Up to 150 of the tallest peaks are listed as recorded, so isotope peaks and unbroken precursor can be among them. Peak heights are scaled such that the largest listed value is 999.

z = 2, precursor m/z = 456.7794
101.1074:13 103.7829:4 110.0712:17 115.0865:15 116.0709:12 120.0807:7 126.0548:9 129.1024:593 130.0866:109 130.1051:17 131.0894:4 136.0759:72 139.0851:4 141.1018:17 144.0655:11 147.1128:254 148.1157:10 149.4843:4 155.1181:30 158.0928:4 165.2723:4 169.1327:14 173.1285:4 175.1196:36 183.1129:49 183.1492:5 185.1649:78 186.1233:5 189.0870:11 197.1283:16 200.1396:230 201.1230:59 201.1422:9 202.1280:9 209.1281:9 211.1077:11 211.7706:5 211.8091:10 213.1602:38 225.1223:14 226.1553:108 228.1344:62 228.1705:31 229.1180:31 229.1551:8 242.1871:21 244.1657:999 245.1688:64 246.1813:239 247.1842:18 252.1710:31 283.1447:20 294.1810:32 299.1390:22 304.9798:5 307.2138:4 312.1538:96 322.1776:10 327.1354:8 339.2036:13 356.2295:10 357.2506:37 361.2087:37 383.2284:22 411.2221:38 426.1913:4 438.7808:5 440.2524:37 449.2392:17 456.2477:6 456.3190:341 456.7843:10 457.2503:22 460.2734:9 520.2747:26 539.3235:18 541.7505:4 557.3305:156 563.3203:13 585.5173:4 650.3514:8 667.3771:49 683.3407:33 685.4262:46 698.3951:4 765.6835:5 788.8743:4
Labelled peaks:
129.1024 y1-H2O+
147.1128 y1+
246.1813 y2+
200.1396 a2+
557.3305 y5+
130.0866 y1-NH3+
312.1538 int. PVD
228.1344 b2+
667.3771 b6+
685.4262 y6+
411.2221 int. PVDV
440.2524 int. KPVD
361.2087 y3+
228.1705 y2-H2O+
539.3235 y5-H2O+
247.1842 y2+ isotope
130.1051 y1-H2O+ isotope
101.1074 imm K
339.2036 b3-NH3+
211.1077 b2-NH3+
356.2295 b3+
148.1157 y1+ isotope
460.2734 y4+
201.1422 a2+ isotope
229.1551 y2-NH3+
650.3514 b6-NH3+
131.0894 y1-NH3+ isotope
Possible sequences:
* NLKPVDVK (very strong)
Calculated mass: 911.5440 Da
Share of listed intensity explained: 46%
Bonds covered: 6 of 7
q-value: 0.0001
Observed mass: 911.544 Da
Order not fixed by the main ion series: N1-L2

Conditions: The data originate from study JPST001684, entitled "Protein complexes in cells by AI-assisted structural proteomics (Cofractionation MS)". The biological material was derived from Bacillus subtilis subsp. subtilis str. 168. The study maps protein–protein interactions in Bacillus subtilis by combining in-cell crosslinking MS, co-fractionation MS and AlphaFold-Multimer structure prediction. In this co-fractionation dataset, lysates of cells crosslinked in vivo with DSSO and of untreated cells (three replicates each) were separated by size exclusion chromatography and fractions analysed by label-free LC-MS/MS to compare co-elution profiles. Sample conditions: strain: 168. The enzyme used for digestion was trypsin. The instrument used was Q Exactive.